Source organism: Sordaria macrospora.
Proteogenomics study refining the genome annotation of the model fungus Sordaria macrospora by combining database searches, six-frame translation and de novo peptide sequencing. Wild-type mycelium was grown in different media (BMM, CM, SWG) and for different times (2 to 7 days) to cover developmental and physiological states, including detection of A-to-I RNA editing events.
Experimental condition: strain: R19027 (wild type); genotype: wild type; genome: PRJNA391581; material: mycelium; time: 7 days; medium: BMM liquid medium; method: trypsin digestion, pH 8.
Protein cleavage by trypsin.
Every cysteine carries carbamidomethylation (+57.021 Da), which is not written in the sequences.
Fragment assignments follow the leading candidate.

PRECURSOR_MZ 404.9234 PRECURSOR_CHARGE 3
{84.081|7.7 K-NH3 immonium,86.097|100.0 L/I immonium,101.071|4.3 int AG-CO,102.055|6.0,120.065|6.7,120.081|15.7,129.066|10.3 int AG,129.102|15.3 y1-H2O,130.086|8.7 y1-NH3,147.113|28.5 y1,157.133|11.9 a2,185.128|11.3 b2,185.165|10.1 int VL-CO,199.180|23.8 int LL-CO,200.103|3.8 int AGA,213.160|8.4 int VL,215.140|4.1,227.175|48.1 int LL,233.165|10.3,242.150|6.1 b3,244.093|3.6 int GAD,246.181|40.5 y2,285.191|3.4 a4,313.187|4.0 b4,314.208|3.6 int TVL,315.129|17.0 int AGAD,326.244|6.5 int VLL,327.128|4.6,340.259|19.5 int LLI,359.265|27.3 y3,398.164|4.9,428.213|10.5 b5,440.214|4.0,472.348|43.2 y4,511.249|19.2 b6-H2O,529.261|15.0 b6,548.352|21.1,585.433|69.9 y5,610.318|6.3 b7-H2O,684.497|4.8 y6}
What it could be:
- LAGADTVLLIVK: 0.99
Precursor mass error: -0.5 ppm | Matched intensity: 88% | From protein: Uncharacterized protein (SMACR_02229, A0A8S8ZSZ6) | Residues: 72-83 | Protein's organism: Sordaria macrospora | Measured neutral mass: 1211.748 Da | Stretches of unproven order: L1-A2